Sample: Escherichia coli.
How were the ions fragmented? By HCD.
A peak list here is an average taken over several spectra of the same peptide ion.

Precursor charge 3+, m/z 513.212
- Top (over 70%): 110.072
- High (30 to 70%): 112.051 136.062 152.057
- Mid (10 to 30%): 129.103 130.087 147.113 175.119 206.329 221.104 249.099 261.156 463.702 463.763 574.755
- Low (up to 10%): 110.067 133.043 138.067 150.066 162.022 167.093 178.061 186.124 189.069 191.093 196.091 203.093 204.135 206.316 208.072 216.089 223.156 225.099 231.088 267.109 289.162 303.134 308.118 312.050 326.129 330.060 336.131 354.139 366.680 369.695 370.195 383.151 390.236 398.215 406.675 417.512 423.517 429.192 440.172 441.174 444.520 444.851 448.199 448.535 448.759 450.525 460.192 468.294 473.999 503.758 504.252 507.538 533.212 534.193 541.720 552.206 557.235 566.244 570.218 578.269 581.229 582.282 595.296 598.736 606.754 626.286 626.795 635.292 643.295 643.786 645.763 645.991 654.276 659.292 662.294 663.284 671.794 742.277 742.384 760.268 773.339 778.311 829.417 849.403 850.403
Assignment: MGHGNMNHM[+15.9949]NHGGK (0.90); or MGHGNM[+15.9949]NHMNHGGK (0.10)
Positional isomers that this scan does not fully resolve.
Modifications: oxidation on M9 | Formula: C59H92N24O19S3 | Calculated mass: 1536.6133 Da | Source protein: Multicopper oxidase CueO (cueO, P36649) | Residues: 388-401 | Protein's organism: Escherichia coli
Labelled peaks, assuming the first:
mz,ion
147.113,y(1)
204.135,y(2)
261.156,y(3)
398.215,y(4)
659.292,y(6)
606.754,y(11)++
450.525,y(12)+++
189.069,b(2)
326.129,b(3)
383.151,b(4)
249.099,b(5)++
742.277,b(7)
440.172,b(8)++
129.103,y(1)-H2O
130.087,y(1)-NH3
186.124,y(2)-H2O
595.296,y(6)-CH4SO
574.755,y(11)-CH4SO++
308.118,b(3)-H2O
507.538,parent-NH3+++
110.072,immonium H